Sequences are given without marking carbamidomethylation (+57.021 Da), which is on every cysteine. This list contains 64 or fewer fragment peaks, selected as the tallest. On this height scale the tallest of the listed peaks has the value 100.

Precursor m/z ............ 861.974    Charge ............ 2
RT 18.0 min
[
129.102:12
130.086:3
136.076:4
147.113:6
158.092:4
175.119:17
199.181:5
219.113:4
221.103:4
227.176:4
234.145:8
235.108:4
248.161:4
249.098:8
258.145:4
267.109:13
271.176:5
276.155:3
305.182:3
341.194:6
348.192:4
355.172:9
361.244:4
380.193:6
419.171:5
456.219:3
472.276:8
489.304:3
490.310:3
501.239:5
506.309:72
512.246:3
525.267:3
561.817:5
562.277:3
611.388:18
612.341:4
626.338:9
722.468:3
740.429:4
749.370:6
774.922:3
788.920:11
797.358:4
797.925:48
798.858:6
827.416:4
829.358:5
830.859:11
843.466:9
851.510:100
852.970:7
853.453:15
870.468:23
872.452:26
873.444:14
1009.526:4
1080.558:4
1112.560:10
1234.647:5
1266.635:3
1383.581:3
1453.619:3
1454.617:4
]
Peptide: IILRDERPEEPVEK (prob. 0.99)
Mods: none | Chemical formula: C75H127N21O25 | Calculated monoisotopic mass: 1721.9312 Da | Bond coverage: 8 of 13 | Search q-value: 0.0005 | Neutral mass: 1721.933 Da
Labelled peaks: 129.102 = y1-H2O | 130.086 = y1-NH3 | 147.113 = y1 | 199.181 = a2 | 227.176 = b2 | 258.145 = y2-H2O | 276.155 = y2 | 472.276 = y4 | 561.817 = b9^2 | 611.388 = b5 | 626.338 = b10^2 | 740.429 = b6 | 788.920 = b13^2 | 827.416 = y7 | 852.970 = prec-H2O^2 | 853.453 = prec-NH3^2 | 1112.560 = y9 | 1234.647 = b10-NH3
Looks chimeric with: EHM[+15.9949]NLAFIGHVDHGK [z=2] - 267.109 = b2 | 341.194 = y3 | 456.219 = y4 | 749.370 = y7 | 1009.526 = y9 | 1080.558 = y10

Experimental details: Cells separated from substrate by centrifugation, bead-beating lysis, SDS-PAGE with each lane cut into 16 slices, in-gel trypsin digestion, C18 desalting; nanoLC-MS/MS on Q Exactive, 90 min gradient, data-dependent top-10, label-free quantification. Experimental condition: organism: SEM1b microbial consortium (Ruminiclostridium thermocellum, Coprothermobacter proteolyticus, Methanothermobacter thermautotrophicus and others); material: cells from culture; medium: spruce cellulose medium; time: 23 h. The proteins had been digested by trypsin. The measurements used Q Exactive as the mass spectrometer and HCD for fragmentation.